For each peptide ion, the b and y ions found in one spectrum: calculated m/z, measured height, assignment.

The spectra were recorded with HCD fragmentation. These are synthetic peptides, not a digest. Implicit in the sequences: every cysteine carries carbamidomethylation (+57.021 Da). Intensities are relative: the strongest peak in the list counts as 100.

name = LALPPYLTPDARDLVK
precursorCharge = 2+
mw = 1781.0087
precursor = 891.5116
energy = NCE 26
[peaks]
147.113  4 y(1),
185.128  4 b(2),
246.181  1 y(2),
298.213  2 b(3),
395.265  2 b(4),
645.856  1 y(11)²⁺,
655.381  1 b(6),
694.383  3 y(12)²⁺,
701.430  4 y(6),
742.909  100 y(13)²⁺,
768.465  3 b(7),
799.451  8 y(14)²⁺,
818.459  1 b(15)²⁺,
834.970  15 y(15)²⁺,
869.513  3 b(8),
913.510  5 y(8),
1014.558  5 y(9),
1127.642  2 y(10),
1387.758  5 y(12),
1484.811  3 y(13)

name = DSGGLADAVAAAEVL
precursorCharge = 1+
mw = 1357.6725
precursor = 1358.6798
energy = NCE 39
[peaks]
132.102  3 y(1),
203.066  13 b(2),
231.170  3 y(2),
260.088  11 b(3),
317.109  100 b(4),
430.193  63 b(5),
501.230  69 b(6),
616.257  33 b(7),
687.294  41 b(8),
786.363  11 b(9),
857.400  5 b(10),
928.437  3 b(11)

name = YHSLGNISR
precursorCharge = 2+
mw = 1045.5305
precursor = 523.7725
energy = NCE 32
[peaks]
175.119  5 y(1),
262.151  2 y(2),
273.653  1 y(5)²⁺,
301.130  93 b(2),
375.235  1 y(3),
388.162  10 b(3),
442.241  50 y(8)²⁺,
489.278  2 y(4),
501.246  1 b(4),
546.299  17 y(5),
558.267  1 b(5),
659.383  21 y(6),
672.310  1 b(6),
746.416  100 y(7),
785.394  1 b(7),
883.474  2 y(8)

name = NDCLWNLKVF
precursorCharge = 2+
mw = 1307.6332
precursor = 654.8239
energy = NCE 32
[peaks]
166.086  38 y(1),
230.077  44 b(2),
265.155  40 y(2),
390.108  100 b(3),
393.250  68 y(3),
503.192  21 b(4),
506.334  17 y(4),
540.289  2 y(8)²⁺,
620.377  26 y(5),
689.271  16 b(5),
803.314  9 b(6),
806.456  46 y(6),
916.398  26 b(7),
919.540  13 y(7),
1079.571  12 y(8),
1143.562  3 b(9)

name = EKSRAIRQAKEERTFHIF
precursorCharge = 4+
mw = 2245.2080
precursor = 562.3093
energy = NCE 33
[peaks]
166.086  13 y(1),
279.170  5 y(2),
410.727  1 y(6)²⁺,
421.254  1 b(7)²⁺,
475.248  4 y(7)²⁺,
521.279  4 y(12)³⁺,
584.849  2 b(10)²⁺,
611.003  4 b(15)³⁺,
649.370  6 b(11)²⁺,
656.689  100 b(16)³⁺,
685.399  6 b(6),
694.384  6 b(17)³⁺,
713.892  1 b(12)²⁺,
916.000  1 b(15)²⁺,
984.530  1 b(16)²⁺

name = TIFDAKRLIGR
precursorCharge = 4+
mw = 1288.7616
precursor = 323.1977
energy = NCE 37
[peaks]
175.119  26 y(1),
215.139  4 b(2),
232.140  23 y(2),
271.852  4 y(7)³⁺,
307.708  16 y(5)²⁺,
310.194  1 y(8)³⁺,
345.224  21 y(3),
371.756  38 y(6)²⁺,
407.275  100 y(7)²⁺,
458.309  43 y(4),
464.788  71 y(8)²⁺,
529.821  5 b(9)²⁺,
538.322  28 y(9)²⁺,
614.410  1 y(5)

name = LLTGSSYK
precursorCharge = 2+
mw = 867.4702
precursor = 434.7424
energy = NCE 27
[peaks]
147.113  3 y(1),
227.175  27 b(2),
310.176  6 y(2),
321.658  2 y(6)²⁺,
328.223  2 b(3),
378.200  1 y(7)²⁺,
385.245  1 b(4),
397.208  3 y(3),
484.240  3 y(4),
541.262  13 y(5),
642.309  100 y(6),
722.372  1 b(7),
755.393  15 y(7)

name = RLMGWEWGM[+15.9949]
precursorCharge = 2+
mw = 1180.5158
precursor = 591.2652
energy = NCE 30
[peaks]
166.053  62 y(1),
223.075  92 y(2),
270.192  6 b(2),
322.671  1 b(5)²⁺,
401.233  11 b(3),
409.154  26 y(3),
458.254  8 b(4),
480.231  1 b(7)²⁺,
538.197  2 y(4),
644.334  27 b(5),
773.376  100 b(6),
959.456  41 b(7),
1016.477  37 b(8)

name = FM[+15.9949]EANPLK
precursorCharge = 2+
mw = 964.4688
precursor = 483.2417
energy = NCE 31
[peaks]
147.113  33 y(1),
260.197  6 y(2),
295.111  22 b(2),
357.250  59 y(3),
409.707  14 y(7)²⁺,
424.154  8 b(3),
471.293  15 y(4),
495.191  7 b(4),
542.330  29 y(5),
609.234  32 b(5),
671.372  100 y(6),
706.286  4 b(6),
818.408  36 y(7)

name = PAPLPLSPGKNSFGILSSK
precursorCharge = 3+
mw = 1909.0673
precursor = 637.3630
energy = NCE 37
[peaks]
147.113  50 y(1),
169.097  100 b(2),
234.145  35 y(2),
266.150  23 b(3),
321.177  39 y(3),
379.234  18 b(4),
434.261  35 y(4),
569.317  35 y(11)²⁺,
604.366  28 y(6),
617.843  54 y(12)²⁺,
661.359  71 y(13)²⁺,
717.901  15 y(14)²⁺,
751.435  19 y(7),
766.428  71 y(15)²⁺,
838.467  25 y(8),
952.510  30 y(9),
1137.626  14 y(11),
1234.679  51 y(12),
1321.711  13 y(13)

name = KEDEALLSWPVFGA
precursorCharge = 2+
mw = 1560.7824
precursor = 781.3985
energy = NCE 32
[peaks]
147.076  11 y(2),
294.145  99 y(3),
393.213  5 y(4),
490.266  88 y(5),
573.251  7 b(5),
676.345  20 y(6),
686.336  37 b(6),
799.420  58 b(7),
886.452  44 b(8),
1072.531  100 b(9),
1268.652  32 b(11)